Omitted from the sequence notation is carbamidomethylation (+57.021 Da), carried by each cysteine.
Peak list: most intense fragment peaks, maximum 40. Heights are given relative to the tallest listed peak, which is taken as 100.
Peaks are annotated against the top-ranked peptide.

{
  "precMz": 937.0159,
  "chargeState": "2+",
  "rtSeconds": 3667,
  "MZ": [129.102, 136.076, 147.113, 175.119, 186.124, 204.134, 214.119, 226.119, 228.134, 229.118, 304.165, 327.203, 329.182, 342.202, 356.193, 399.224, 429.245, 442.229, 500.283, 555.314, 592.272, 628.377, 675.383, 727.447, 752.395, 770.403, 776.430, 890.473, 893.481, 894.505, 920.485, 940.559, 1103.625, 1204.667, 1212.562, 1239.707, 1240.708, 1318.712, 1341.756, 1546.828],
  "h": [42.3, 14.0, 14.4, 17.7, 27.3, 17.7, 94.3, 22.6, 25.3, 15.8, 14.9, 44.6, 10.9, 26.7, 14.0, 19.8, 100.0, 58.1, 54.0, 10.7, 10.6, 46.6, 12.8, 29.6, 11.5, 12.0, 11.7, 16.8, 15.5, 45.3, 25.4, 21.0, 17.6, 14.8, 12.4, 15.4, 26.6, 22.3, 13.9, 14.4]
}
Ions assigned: y1-H2O at 129.102; immonium Y at 136.076; y1 at 147.113; a2 at 186.124; y2 at 204.134; b2 at 214.119; internal PQ at 226.119; internal LN at 228.134; internal LD at 229.118; b3 at 327.203; internal LNT at 329.182; internal ILD at 342.202; y4 at 429.245; b4 at 442.229; y5 at 500.283; b5 at 555.314; y6 at 628.377; y7 at 727.447; b7-H2O at 752.395; b7 at 770.403; y9 at 940.559; y10 at 1103.625; y11 at 1204.667; y12 at 1318.712; y14 at 1546.828
Potential peptides:
1. [+43.0058]-GILDLNTYNVVKAPQGK 0.99
Chemical formula: C83H137N23O26; From protein: 1-phosphatidylinositol 4,5-bisphosphate phosphodiesterase gamma-2 (PLCG2, P16885); Species: Homo sapiens; Precursor neutral mass: 1872.017 Da; Order taken from the database: G1-I2, N9-V10, P14-Q15

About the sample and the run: The sample was prepared from Homo sapiens. The sample: clinical group: histologically normal; time: adult; material: natural killer cells; extract: basic reversed-phase peptide fractionation; method: basic reversed-phase fractionation, LTQ Orbitrap Elite; fraction: 24. For digestion, trypsin was used. Tandem mass spectra were obtained by HCD.